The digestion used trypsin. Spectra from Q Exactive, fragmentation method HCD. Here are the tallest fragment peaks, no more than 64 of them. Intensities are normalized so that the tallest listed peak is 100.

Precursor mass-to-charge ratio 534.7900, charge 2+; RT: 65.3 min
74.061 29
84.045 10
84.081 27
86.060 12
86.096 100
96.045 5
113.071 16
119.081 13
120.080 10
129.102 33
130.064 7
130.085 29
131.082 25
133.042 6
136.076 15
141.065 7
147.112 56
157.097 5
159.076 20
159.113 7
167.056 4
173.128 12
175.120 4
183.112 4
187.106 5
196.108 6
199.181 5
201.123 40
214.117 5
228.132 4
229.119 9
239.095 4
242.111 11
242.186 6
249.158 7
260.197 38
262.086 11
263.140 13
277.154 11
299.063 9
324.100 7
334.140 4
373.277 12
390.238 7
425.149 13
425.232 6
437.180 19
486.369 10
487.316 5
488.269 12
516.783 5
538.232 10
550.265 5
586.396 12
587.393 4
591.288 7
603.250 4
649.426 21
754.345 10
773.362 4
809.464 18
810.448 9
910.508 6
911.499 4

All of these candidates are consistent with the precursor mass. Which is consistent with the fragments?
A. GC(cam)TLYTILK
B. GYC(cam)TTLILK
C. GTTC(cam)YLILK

Candidate C, GTTC(cam)YLILK. The counts of b and y ions that match are 3 for A, 4 for B and 8 for C.

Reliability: almost certain, 99%
Annotation:
  147.112 y1 +K
  260.197 y2 +L
  373.277 y3 +I
  486.369 y4 +L
  649.426 y5 +Y
  809.464 y6 +C(cam)
  910.508 y7 +T
  159.076 b2 +GT
  129.102 y1-H2O
  130.085 y1-NH3
  242.186 y2-H2O
  141.065 b2-H2O
  242.111 b3-H2O
  131.082 a2
  249.158 internal YL-CO
  262.086 internal TC(cam)
  277.154 internal YL
  324.100 internal C(cam)Y
  390.238 internal YLI
  425.149 internal TC(cam)Y
  538.232 internal TC(cam)YL
  550.265 internal C(cam)YLI
  74.061 imm. T
  84.081 imm. K-NH3
  86.096 imm. L/I
  133.042 imm. C(cam)
  136.076 imm. Y